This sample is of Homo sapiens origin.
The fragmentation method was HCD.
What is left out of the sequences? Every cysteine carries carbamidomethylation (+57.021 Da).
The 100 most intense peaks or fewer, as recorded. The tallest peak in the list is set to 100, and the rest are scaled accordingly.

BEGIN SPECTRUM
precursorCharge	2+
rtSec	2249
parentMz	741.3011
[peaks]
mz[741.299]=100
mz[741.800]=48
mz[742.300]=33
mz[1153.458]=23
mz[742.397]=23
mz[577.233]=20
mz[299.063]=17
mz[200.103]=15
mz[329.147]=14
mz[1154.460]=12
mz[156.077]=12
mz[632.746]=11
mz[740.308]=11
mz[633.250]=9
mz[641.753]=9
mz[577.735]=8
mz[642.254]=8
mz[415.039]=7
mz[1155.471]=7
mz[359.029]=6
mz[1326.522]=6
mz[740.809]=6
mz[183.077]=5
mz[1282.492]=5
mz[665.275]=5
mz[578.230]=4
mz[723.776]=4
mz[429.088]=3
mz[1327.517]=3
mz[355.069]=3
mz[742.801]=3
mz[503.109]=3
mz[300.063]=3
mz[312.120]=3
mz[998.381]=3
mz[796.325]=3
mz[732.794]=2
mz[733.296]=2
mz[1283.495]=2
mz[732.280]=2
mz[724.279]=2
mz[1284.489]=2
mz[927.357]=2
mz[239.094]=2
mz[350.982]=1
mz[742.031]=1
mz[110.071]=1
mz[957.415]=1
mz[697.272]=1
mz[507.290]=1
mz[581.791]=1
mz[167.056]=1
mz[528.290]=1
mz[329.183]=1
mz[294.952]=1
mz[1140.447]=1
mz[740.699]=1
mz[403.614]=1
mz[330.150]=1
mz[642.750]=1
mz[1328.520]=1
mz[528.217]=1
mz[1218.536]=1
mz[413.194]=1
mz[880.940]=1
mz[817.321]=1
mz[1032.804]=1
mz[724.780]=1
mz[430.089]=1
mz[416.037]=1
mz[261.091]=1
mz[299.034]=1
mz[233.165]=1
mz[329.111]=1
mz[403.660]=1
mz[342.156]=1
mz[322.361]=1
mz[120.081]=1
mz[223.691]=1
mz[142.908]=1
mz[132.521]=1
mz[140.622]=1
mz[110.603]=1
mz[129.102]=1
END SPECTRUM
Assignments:
156.077  y1
342.156  y2
413.194  y3
528.217  y4
665.275  y5
796.325  y6
927.357  y7
1153.458  y9
577.233  y9²⁺
1282.492  y10
641.753  y10²⁺
200.103  b2
329.147  b3
817.321  b7
1140.447  b10
1326.522  b11
632.746  y10-H2O²⁺
697.272  y11-NH3²⁺
183.077  b2-NH3
312.120  b3-NH3
732.794  parent-NH3²⁺
741.299  parent²⁺
261.091  EM internal
110.071  H immonium
330.150  b3 isotope
577.735  y9²⁺ isotope
633.250  y10-H2O²⁺ isotope
642.254  y10²⁺ isotope
642.750  y10²⁺ 2nd isotope
733.296  parent-NH3²⁺ isotope
741.800  parent²⁺ isotope
742.300  parent²⁺ 2nd isotope
742.801  parent²⁺ 3rd isotope
1154.460  y9 isotope
1155.471  y9 2nd isotope
1283.495  y10 isotope
1284.489  y10 2nd isotope
1327.517  b11 isotope
1328.520  b11 2nd isotope
Possible peptides:
1. AQEPEMMHDAWH (prob. 99%)
Modifications: none | Molecular formula: C63H88N18O20S2 | Theoretical neutral mass: 1480.5864 Da | Matched intensity: 75% | Backbone bonds with an ion: 9 of 11 | Source protein: Ameloblastin (AMBN, Q9NP70) | Residues: 432-443 | Protein's organism: Homo sapiens | Precursor neutral mass: 1480.588 Da